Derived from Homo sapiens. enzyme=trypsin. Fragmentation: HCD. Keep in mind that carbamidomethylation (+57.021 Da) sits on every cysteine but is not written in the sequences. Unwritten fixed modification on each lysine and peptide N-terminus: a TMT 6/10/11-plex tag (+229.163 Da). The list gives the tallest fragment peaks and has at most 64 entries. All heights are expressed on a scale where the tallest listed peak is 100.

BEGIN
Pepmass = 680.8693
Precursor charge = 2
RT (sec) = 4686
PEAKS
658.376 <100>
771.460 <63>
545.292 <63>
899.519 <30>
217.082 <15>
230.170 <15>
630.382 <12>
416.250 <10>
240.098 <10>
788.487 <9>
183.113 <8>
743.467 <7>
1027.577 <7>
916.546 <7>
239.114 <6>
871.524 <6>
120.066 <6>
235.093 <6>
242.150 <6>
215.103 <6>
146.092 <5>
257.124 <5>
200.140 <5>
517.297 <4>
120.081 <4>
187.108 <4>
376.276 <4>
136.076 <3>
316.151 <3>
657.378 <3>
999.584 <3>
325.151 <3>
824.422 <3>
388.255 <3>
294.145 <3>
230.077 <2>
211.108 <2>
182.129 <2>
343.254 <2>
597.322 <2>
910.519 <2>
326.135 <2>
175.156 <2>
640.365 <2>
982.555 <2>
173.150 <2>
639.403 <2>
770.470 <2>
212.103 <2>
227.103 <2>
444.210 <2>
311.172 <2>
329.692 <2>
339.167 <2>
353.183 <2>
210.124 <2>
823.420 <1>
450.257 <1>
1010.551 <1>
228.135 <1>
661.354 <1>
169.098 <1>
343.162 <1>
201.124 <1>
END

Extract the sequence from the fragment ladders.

The precursor sits at m/z 680.8693 with charge 2+, so the neutral mass is 1359.724 Da.

The b-ion series, read from the N-terminus, with a start of 1.007 (one proton):
b1 416.250: +415.243 = W with the terminal +229.16
b2 545.292: +129.042 = E
b3 658.376: +113.084 = L/I
b4 771.460: +113.084 = L/I
b5 899.519: +128.059 = Q
b6 1027.577: +128.058 = Q
Mass difference, last b ion to MH+ minus H2O: 315.14 = residues left unassigned

Reading, N- to C-terminus: WELLQQ<gap 315.14> (unresolved stretches are given as masses). I and L are not distinguished.

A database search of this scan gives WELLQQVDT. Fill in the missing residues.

315.14 Da is VDT, whose residues add up to 315.143.
Whole peptide: calculated 1359.724 Da, measured 1359.724.

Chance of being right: 0.99
Interpreted peaks: 658.376 = b3, 771.460 = b4, 545.292 = b2, 899.519 = b5, 217.082 = y2-H2O, 230.170 = cleaved tag, 630.382 = a3, 416.250 = b1, 743.467 = a4, 1027.577 = b6, 871.524 = a5, 120.066 = y1, 235.093 = y2, 242.150 = int LQ, 215.103 = int VD, 257.124 = int QQ, 200.140 = int QV-CO, 517.297 = a2, 187.108 = int VD-CO, 316.151 = y3-H2O, 999.584 = a6, 388.255 = a1, 640.365 = b3-H2O, 444.210 = y4-H2O, 1010.551 = b6-NH3, 228.135 = int QV, 343.162 = int QVD